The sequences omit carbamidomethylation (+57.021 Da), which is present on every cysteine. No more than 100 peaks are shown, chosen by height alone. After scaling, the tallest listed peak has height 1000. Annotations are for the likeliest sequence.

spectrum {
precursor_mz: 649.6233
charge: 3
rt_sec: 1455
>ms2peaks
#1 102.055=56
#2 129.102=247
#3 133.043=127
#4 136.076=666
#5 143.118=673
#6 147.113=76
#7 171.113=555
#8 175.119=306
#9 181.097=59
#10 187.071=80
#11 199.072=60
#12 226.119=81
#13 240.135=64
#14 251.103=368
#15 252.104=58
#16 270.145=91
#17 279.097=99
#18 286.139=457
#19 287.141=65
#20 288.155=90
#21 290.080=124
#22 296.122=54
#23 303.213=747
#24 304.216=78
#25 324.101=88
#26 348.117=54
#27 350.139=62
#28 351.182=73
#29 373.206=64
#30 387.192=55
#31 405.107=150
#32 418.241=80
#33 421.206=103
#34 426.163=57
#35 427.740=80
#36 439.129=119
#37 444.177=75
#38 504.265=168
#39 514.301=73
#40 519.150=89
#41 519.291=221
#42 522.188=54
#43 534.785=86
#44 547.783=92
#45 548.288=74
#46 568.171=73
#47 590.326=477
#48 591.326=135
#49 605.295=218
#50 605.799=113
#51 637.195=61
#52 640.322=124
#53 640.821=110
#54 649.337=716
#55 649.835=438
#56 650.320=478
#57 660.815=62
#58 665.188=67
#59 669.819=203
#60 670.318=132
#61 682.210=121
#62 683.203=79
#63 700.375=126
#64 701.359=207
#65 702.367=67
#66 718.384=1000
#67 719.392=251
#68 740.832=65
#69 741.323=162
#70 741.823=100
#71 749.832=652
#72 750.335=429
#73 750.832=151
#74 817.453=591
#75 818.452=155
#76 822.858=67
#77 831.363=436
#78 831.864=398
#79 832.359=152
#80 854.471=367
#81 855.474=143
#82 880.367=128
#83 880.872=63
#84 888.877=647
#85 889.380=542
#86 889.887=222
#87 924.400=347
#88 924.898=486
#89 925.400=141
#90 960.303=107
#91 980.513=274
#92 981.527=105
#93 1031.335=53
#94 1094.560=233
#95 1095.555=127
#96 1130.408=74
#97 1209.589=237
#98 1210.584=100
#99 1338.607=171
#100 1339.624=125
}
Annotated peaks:
y1 +R: 175.12
y2 +K: 303.21
y3 +D: 418.24
y4 +T: 519.29
y5 +A: 590.33
y6 +Q: 718.38
y7 +V: 817.45
y8 +Y: 980.51
y9 +N: 1094.56
y9++: 547.78
y10 +D: 1209.59
y10++: 605.30
y11++ +E: 669.82
y12++ +C: 749.83
y13++ +Y: 831.36
y14++ +D: 888.88
y15++ +A: 924.40
b2 +VA: 171.11
b3 +D: 286.14
b9: 1130.41
y6-H2O: 700.38
y6-NH3: 701.36
y6-NH3++: 351.18
y11-H2O++: 660.82
y12-H2O++: 740.83
y12-NH3++: 741.32
y13-NH3++: 822.86
y14-NH3++: 880.37
a2: 143.12
int AD: 187.07
int DY-CO: 251.10
int DY: 279.10
int CE: 290.08
int YC: 324.10
int CED: 405.11
int DYC: 439.13
int CEDN: 519.15
int DYCE: 568.17
immonium E: 102.06
immonium C(cam): 133.04
immonium Y: 136.08
int DY-CO 13C: 252.10
b3 13C: 287.14
y2 13C: 304.22
y9++ 13C: 548.29
y5 13C: 591.33
y10++ 13C: 605.80
y11++ 13C: 670.32
y6-NH3 13C: 702.37
y6 13C: 719.39
y12-NH3++ 13C: 741.82
y12++ 13C: 750.34
y12++ 13C2: 750.83
y7 13C: 818.45
y13++ 13C: 831.86
y13++ 13C2: 832.36
y14-NH3++ 13C: 880.87
y14++ 13C: 889.38
y14++ 13C2: 889.89
y15++ 13C: 924.90
y15++ 13C2: 925.40
y9 13C: 1095.56
y10 13C: 1210.58
Best hit: VADYCEDNYVQATDKR (prob. 99%)
Modifications: only the fixed ones; Observed mass: 1945.848 Da

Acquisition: Recorded for this sample: run type: standard. Spectra were acquired by HCD fragmentation. Sample: chemically synthesised peptides.